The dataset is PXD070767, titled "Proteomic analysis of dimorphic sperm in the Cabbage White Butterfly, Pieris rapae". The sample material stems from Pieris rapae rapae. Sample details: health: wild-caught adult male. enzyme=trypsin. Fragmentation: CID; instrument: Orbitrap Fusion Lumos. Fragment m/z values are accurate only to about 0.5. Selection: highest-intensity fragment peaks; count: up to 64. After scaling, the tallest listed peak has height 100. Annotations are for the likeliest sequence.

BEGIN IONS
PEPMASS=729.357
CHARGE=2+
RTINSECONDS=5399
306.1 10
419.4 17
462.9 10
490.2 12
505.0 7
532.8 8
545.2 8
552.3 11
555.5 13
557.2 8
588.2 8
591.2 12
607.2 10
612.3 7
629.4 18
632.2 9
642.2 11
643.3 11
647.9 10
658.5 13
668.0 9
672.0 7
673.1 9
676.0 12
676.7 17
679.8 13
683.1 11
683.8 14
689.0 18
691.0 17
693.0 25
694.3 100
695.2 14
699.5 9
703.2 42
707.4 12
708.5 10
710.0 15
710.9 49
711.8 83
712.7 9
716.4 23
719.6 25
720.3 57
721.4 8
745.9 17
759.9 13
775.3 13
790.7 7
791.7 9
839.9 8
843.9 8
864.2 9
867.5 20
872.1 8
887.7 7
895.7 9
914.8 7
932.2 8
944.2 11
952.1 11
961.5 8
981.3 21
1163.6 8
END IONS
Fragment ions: y2 306.1, y3 419.4, y4 490.2, y8 981.3, y10++ 629.4, y11++ 673.1, b5 or y5 591.2, y7 or b7 867.5
Candidate peptides:
#1 LSFENFETAIMR | 0.99
Modified residues: none | Chemical formula: C65H100N16O20S | Bonds covered: 6 of 11 | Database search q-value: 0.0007